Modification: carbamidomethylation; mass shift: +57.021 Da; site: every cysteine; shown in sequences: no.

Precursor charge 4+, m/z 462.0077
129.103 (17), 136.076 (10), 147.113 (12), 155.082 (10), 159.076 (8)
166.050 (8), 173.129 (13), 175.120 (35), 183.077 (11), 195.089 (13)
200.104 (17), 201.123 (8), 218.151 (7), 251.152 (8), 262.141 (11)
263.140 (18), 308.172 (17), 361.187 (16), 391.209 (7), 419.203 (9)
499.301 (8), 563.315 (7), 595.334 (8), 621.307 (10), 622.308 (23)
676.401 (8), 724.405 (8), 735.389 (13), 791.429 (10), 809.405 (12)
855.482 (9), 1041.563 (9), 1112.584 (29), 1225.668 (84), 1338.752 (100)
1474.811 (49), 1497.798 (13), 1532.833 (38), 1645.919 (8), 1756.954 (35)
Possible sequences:
- AQLGHLLEQAERPNIR	0.99
Modified residues: none; Chemical formula: C79H133N27O24; Calculated mass: 1844.0017 Da; Error: +0.0 ppm; Intensity explained: 56%; Protein: DUF5753 domain-containing protein (SRIMR7_20095, A0ABY3Z3W5); Protein positions: 184-199; Neutral mass: 1844.002 Da
Assigned peaks: 175.120 [y1] | 183.077 [b2-NH3] | 195.089 [int(GH)] | 200.104 [b2] | 251.152 [int(HL)] | 308.172 [int(LGH)] | 499.301 [y4] | 855.482 [y7] | 1112.584 [y9] | 1225.668 [y10] | 1338.752 [y11] | 1532.833 [y13] | 1645.919 [y14] | 1756.954 [y15-NH3]

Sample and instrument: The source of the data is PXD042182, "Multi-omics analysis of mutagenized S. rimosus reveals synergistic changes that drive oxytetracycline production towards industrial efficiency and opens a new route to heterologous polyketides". In terms of species, the sample is from Streptomyces rimosus subsp. rimosus. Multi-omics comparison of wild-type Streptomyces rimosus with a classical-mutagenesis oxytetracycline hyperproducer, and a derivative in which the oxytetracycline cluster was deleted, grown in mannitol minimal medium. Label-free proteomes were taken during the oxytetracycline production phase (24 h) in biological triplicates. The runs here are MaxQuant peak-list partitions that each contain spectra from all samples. Experimental condition: material: cells. Digestion of the proteins employed trypsin. Which instrument? Q Exactive HF. Fragment peaks have been charge-reduced to 1+ wherever their charge could be determined.